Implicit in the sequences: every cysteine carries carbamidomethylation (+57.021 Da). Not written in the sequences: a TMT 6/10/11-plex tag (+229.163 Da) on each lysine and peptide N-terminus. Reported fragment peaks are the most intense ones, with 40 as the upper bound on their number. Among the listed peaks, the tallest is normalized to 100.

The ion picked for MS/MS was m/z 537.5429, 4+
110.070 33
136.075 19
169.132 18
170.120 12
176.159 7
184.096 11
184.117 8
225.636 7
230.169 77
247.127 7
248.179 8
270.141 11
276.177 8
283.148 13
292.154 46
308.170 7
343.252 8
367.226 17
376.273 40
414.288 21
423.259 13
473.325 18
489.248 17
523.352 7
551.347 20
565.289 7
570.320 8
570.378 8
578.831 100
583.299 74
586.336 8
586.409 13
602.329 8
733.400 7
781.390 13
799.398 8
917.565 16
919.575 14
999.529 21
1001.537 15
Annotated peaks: 376.273 y1+; 733.400 y4+; 578.831 y8++; 367.226 b1+; 184.117 b1++; 583.299 b3+; 292.154 b3++; 602.329 y3-NH3+; 570.320 y8-NH3++; 225.636 b2-H2O++; 565.289 b3-H2O+; 283.148 b3-H2O++; 110.070 imm H; 230.169 tag ion
Interpretation: HTDPVPDPRAVNQDK
Estimated confidence: 90%
Modifications: only the fixed ones | Theoretical neutral mass: 2146.1537 Da | Intensity explained: 58% | Bonds covered: 5 of 14 | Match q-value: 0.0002

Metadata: Enzyme used for proteolysis: trypsin. The peptide ions were fragmented by HCD.